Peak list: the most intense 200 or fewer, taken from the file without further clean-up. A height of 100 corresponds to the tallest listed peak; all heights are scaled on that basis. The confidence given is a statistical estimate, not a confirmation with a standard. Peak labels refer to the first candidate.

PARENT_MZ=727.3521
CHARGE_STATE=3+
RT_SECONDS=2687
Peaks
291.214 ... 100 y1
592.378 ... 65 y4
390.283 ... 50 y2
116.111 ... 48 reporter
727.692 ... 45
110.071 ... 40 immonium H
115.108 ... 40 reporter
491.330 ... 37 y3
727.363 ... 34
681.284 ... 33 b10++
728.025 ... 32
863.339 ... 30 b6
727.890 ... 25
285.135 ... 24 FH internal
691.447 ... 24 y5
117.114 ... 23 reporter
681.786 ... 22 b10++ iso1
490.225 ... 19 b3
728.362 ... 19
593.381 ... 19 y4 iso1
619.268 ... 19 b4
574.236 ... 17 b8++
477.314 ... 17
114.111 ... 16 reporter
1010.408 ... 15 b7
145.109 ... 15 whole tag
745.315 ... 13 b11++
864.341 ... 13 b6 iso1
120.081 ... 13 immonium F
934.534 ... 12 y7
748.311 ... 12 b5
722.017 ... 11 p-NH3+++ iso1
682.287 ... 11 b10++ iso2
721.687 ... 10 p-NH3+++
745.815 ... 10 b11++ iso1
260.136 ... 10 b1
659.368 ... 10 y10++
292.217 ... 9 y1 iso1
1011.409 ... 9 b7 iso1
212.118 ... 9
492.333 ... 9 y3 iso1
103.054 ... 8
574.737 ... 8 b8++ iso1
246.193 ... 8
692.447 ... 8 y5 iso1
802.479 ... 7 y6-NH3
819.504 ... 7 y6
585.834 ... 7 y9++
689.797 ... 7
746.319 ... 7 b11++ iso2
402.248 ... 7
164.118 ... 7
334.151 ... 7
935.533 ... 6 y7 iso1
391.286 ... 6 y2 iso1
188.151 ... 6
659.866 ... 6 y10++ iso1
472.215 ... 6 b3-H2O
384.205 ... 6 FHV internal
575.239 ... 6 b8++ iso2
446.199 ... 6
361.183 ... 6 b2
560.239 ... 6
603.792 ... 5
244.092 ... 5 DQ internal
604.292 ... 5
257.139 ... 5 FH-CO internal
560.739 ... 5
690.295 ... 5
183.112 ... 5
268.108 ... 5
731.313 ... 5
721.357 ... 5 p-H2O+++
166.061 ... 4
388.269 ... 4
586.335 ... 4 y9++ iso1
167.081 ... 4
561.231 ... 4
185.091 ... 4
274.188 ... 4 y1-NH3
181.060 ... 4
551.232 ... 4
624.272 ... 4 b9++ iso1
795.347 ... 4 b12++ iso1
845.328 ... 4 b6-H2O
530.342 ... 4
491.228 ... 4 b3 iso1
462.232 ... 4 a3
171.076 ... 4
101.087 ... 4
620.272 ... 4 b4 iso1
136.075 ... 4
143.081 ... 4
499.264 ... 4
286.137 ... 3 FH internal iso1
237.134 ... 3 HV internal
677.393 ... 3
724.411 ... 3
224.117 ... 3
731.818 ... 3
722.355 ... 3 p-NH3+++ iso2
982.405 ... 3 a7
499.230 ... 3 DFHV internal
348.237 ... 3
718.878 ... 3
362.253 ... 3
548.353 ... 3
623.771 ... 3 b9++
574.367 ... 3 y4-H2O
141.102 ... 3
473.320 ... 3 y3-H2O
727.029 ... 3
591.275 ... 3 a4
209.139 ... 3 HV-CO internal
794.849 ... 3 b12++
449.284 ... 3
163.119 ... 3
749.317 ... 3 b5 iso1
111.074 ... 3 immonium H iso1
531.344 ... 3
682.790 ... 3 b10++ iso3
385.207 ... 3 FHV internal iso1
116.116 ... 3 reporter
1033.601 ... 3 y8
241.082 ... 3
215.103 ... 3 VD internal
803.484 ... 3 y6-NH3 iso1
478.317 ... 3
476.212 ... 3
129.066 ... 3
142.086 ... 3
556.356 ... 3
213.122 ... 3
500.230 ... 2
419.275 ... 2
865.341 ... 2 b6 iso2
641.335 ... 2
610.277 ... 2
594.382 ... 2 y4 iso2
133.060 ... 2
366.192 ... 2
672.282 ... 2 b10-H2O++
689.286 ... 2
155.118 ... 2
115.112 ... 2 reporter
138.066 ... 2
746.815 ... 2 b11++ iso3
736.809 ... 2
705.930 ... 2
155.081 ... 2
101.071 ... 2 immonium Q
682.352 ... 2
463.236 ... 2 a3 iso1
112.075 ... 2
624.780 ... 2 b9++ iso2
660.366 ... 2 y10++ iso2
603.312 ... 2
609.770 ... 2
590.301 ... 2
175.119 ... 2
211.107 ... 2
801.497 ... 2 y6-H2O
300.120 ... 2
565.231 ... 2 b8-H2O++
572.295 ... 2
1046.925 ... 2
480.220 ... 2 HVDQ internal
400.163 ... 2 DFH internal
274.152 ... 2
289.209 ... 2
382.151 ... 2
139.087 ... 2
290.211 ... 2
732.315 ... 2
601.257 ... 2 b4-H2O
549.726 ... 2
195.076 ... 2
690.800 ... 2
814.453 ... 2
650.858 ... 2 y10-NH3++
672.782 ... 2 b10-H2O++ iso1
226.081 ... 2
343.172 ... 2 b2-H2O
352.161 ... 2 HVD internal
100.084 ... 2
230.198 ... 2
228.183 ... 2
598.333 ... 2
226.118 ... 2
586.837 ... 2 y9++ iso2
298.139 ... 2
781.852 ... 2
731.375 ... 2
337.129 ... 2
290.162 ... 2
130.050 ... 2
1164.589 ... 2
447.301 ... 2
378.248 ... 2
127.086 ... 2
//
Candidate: [iTRAQ4plex]-DTEEEDFHVDQVTTVK[iTRAQ4plex] (99%)
Modified residues: an iTRAQ 4-plex tag on the N-terminus and an iTRAQ 4-plex tag on K16
Chemical formula: C88[13C]6H146N22[15N]2O35
Calculated mass: 2179.0524 Da
Precursor error: -8.2 ppm
Explained intensity: 68%
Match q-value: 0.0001
Source protein: Alpha-1-antitrypsin (SERPINA1, P01009)
Observed mass: 2179.034 Da
Order taken from the database: none

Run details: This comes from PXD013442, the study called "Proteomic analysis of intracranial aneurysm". Sample organism: Homo sapiens. Sample details: material: brain vessel tissue; groups in itraq mix: control and three intracranial aneurysm subgroups (pooled). Proteins were subjected to digestion with trypsin. Note that the data were acquired on LTQ Orbitrap with HCD fragmentation.